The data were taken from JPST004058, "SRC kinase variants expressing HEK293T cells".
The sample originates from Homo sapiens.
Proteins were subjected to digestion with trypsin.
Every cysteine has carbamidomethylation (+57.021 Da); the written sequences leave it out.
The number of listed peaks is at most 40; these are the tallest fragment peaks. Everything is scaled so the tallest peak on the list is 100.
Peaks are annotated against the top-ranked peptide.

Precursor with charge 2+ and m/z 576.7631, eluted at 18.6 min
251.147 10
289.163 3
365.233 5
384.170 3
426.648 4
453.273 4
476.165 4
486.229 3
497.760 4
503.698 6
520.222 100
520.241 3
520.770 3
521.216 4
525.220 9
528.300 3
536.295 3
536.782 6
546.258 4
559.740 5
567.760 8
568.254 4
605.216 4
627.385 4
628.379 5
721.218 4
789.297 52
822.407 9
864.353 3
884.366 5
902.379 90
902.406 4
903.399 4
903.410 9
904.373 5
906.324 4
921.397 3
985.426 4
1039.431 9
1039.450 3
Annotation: 289.163 (y3) | 546.258 (y5) | 789.297 (y6) | 902.379 (y7) | 1039.431 (y8) | 520.222 (y8²⁺) | 251.147 (b2) | 864.353 (b6) | 921.397 (b7) | 884.366 (y7-H2O) | 904.373 (b7-NH3) | 567.760 (precursor-H2O²⁺) | 568.254 (precursor-NH3²⁺)
Ranking:
  LHLY(ph)EQGGR	99%
Calculated mass: 1151.5125 Da
Matched intensity: 70%
Source protein: Ubinuclein-1 (UBN1, Q9NPG3)
Residues: 432-440
Precursor neutral mass: 1151.512 Da
Order taken from the database: E5-Q6, G8-R9